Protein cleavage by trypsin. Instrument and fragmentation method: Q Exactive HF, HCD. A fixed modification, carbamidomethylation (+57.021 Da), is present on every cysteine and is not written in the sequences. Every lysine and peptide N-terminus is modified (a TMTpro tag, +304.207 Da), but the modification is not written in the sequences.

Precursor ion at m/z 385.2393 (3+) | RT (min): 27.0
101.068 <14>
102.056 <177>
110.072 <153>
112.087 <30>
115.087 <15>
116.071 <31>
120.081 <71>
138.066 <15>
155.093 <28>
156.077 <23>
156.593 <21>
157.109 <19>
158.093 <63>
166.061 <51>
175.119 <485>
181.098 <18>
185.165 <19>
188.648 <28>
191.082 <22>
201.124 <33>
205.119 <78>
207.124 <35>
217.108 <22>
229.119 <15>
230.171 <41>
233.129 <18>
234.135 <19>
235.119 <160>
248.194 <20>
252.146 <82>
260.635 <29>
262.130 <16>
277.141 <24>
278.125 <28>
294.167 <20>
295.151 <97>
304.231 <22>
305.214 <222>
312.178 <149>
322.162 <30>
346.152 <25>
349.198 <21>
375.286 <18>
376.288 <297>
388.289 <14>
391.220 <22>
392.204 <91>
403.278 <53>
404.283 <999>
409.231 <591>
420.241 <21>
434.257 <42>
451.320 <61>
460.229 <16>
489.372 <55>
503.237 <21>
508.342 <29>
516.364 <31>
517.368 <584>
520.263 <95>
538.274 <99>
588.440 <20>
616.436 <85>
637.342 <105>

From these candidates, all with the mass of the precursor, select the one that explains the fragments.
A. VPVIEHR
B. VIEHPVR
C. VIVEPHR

The answer is C, VIVEPHR. Ion types: b and y; matched: 4 for A, 4 for B and 10 for C.

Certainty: high, 99%
Peak labels: 175.12 = y1 +R | 312.18 = y2 +H | 156.59 = y2^2 | 409.23 = y3 +P | 205.12 = y3^2 | 538.27 = y4 +E | 637.34 = y5 +V | 404.28 = b1 +V | 517.37 = b2 +I | 616.44 = b3 +V | 157.11 = y1-H2O | 158.09 = y1-NH3 | 294.17 = y2-H2O | 295.15 = y2-NH3 | 391.22 = y3-H2O | 392.20 = y3-NH3 | 520.26 = y4-H2O | 260.64 = y4-H2O^2 | 376.29 = a1 | 489.37 = a2 | 588.44 = a3 | 201.12 = internal VE-CO | 207.12 = internal PH-CO | 229.12 = internal VE | 235.12 = internal PH | 102.06 = imm. E | 110.07 = imm. H | 112.09 = imm. R-NH3 | 305.21 = whole tag